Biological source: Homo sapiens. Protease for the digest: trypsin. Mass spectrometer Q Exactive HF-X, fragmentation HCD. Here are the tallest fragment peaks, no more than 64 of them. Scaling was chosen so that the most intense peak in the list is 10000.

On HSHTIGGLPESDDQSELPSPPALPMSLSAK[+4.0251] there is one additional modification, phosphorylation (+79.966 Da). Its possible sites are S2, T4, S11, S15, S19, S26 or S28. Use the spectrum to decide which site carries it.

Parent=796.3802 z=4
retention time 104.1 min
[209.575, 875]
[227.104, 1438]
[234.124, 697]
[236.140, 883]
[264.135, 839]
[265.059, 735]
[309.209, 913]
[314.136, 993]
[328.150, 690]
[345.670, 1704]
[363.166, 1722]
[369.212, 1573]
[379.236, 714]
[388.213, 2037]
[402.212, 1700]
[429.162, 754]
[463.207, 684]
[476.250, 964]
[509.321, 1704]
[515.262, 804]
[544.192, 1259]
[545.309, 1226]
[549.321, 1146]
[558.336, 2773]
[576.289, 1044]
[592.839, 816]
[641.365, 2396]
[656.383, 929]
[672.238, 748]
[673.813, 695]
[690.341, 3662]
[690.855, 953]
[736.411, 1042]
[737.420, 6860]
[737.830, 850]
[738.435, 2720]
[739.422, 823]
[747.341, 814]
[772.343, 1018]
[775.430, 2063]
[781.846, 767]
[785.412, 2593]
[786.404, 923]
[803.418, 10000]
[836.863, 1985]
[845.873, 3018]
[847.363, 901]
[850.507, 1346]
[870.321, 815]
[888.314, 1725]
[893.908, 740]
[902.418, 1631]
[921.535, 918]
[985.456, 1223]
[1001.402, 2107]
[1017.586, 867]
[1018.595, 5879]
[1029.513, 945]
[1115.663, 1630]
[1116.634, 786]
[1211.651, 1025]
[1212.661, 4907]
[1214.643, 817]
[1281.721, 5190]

The residue carrying it is S19: HSHTIGGLPESDDQSELPS[+79.9663]PPALPMSLSAK[+4.0251]. The modification must be on S19, not on S15, to fit b16++ at 845.873 and b17++ at 902.418. y11++ at 558.336, y7 at 737.420 and y10 at 1018.595: consistent with S19, not with S26. Localization to S19 is in line with b14++ at 737.830, b16++ at 845.873 and b17++ at 902.418; localization to S11 is not.

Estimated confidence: 99%
Peaks accounted for: 803.418 b8, 737.420 y7, 1018.595 y10, 1281.721 y13-H3PO4, 690.341 b7, 845.873 b16++, 558.336 y11++, 785.412 b8-H2O, 641.365 y13-H3PO4++, 775.430 a8, 836.863 b16-H2O++, 345.670 b7++, 509.321 y5, 402.212 b8++, 902.418 b17++, 1115.663 y11, 369.212 y7++, 227.104 int(PE), 850.507 y8, 544.192 int(PESDD), 985.456 b19-H3PO4++, 549.321 y11-H2O++, 576.289 b5, 772.343 b15-H2O++, 314.136 int(PES), 1029.513 b10, 921.535 y9, 309.209 y3, 737.830 b14++, 592.839 y12-H3PO4++, 515.262 b10++, 429.162 int(PESD), 893.908 b17-NH3++, 265.059 int(PS[+79.9663]), 379.236 int(PPAL), 673.813 b13++, 463.207 b4